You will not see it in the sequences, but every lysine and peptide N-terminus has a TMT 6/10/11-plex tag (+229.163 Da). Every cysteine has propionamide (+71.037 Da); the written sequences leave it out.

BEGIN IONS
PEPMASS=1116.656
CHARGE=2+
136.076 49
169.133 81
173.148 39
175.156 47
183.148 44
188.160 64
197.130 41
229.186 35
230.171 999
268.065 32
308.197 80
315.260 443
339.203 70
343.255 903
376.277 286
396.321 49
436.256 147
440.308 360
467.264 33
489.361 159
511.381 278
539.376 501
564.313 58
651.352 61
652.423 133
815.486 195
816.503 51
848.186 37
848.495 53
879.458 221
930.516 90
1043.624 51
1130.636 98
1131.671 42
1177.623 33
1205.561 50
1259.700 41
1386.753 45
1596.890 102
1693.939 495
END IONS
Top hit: LPVPPLQQSLDYYLK (confident, 99%)
Mods: only the fixed ones; Calculated monoisotopic mass: 2231.2971 Da; Explained intensity: 87%; Cleavages seen: 11 of 14; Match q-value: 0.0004; Precursor neutral mass: 2231.297 Da; Order not shown by the fragments: P5-L6, S9-L10
Fragment matches:
mz,ion
136.076,imm Y
169.133,internal PV-CO
197.130,internal PV
230.171,intact tag
308.197,internal PPL
315.260,a1+
339.203,internal PLQ
343.255,b1+
376.277,y1+
436.256,internal PPLQ
440.308,b2+
467.264,internal PLQQ
489.361,y2+
511.381,a3+
539.376,b3+
564.313,internal PPLQQ
651.352,internal PPLQQS
652.423,y3+
815.486,y4+
930.516,y5+
1130.636,y7+
1386.753,y9+
1596.890,y11+
1693.939,y12+

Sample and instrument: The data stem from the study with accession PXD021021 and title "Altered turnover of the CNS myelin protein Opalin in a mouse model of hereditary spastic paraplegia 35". Sampled organism(s): Mus musculus. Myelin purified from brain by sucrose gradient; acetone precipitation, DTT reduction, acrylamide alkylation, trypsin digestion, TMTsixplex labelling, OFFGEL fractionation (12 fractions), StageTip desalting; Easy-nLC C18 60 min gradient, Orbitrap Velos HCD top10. Sample conditions: material: brain myelin; mixed conditions: wild type and FA2H knockout at 6, 13 and 17 months. The proteins were cleaved with trypsin. The measurements were made on LTQ Orbitrap Velos. The software merged each recognised isotope cluster into one peak at charge 1.